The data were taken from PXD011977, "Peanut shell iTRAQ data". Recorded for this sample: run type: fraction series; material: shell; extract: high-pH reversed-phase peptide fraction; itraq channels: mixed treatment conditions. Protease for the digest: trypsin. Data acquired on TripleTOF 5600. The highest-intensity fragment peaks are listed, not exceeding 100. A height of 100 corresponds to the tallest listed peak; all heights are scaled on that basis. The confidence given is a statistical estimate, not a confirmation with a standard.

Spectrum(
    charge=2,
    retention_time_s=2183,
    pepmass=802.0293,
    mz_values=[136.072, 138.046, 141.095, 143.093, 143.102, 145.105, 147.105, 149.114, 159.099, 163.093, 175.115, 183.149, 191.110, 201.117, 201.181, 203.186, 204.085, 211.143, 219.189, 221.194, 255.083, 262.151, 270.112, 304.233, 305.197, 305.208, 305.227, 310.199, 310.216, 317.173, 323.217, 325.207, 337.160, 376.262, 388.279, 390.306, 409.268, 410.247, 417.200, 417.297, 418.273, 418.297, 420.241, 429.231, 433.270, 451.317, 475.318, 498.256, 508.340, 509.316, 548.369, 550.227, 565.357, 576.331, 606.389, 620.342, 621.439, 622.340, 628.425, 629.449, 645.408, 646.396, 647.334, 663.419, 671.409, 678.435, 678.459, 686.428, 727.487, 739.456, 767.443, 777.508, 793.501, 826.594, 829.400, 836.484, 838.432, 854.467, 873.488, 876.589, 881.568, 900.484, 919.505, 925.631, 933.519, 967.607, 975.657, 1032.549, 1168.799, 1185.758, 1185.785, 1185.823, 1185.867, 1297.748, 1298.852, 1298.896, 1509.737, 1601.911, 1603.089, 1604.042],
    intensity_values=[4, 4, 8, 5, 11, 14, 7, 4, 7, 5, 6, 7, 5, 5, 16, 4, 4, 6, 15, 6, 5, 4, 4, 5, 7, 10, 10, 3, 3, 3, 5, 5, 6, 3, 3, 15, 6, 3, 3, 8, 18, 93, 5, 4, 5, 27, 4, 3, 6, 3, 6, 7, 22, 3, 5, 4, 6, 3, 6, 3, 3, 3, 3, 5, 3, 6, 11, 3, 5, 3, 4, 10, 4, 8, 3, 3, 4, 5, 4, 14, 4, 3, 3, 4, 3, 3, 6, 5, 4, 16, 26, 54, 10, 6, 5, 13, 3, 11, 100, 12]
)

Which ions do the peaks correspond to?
{"451.317": "y1", "565.357": "y2", "678.435": "y3", "777.508": "y4", "876.589": "y5", "975.657": "y6", "1185.785": "y8", "418.297": "b1", "628.425": "b3", "727.487": "b4", "925.631": "b6", "390.306": "a1", "305.208": "whole tag"}

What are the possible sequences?
(itraq8)-LPIVVVINK(itraq8) [confident, 99%]

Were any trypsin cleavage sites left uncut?
None.